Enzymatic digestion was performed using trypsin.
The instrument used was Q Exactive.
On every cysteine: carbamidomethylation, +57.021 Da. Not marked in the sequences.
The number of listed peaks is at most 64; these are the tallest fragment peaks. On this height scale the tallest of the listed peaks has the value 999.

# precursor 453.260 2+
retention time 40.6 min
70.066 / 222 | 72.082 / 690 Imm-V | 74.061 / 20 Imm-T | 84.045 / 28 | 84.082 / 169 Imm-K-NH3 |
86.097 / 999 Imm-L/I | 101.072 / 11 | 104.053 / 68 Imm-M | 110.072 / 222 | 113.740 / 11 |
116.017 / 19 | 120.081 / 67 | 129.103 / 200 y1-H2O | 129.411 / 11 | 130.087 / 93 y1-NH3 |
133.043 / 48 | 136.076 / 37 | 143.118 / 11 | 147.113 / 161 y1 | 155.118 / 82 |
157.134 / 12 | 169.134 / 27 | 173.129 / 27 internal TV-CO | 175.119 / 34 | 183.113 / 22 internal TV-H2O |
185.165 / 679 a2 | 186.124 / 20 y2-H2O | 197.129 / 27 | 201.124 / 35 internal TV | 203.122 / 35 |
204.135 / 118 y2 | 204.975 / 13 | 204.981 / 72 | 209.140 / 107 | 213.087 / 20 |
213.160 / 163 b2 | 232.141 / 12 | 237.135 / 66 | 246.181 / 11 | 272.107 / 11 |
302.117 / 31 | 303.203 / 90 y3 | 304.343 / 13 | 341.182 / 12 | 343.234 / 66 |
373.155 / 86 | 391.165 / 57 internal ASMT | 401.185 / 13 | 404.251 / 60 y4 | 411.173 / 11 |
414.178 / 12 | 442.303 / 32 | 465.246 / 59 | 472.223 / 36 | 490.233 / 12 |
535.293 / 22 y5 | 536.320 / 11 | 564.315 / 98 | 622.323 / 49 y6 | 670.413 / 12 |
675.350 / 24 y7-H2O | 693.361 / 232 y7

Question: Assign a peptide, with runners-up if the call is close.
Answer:
1) VIASMTVGK - 0.99
Probably mixed in: HVLDVPVK [z=2] - b2 237.135 | y2 246.181 | y3 343.234 | y4 442.303 | b4 465.246 | b5 564.315 | y6 670.413